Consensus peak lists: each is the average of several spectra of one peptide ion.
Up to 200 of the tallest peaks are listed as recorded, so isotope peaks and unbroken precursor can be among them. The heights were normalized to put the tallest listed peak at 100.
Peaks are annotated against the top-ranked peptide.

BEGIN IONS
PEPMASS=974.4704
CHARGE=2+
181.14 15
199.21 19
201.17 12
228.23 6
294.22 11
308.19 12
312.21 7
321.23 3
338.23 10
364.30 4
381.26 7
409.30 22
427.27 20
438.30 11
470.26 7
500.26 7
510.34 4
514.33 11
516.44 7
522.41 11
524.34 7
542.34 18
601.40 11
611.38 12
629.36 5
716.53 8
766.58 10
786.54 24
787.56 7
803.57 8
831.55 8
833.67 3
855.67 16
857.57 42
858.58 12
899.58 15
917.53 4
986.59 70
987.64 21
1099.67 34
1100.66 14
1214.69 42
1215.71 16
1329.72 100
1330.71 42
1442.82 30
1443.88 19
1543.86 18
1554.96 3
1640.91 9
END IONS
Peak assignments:
ion	m/z
y2 +YR	338.23
y3 +A	409.30
y4 +I	522.41
y6 +YT	786.54
y7 +A	857.57
y8 +E	986.59
y9 +I	1099.67
y10 +D	1214.69
y11 +D	1329.72
y12 +I	1442.82
y13 +T	1543.86
y14 +P	1640.91
b3 +YGS	308.19
y2-NH3	321.23
y15-H2O 2+	855.67
b6-H2O	601.40
b7-H2O	716.53
b8-H2O	831.55
y6 isotope	787.56
y7 isotope	858.58
y8 isotope	987.64
y9 isotope	1100.66
y10 isotope	1215.71
y11 isotope	1330.71
y12 isotope	1443.88
Proposed sequence: YGSPTIDDIEAYTIAYR [99%]
Modifications: none | Explained intensity: 72% | Bonds covered: 12 of 16 | Order taken from the database: Y1-S3, Y12-T13, Y16-R17

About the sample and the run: The sample was taken from Zea mays. Fragmentation technique: HCD. Expect fragment mass errors of up to 0.5 m/z.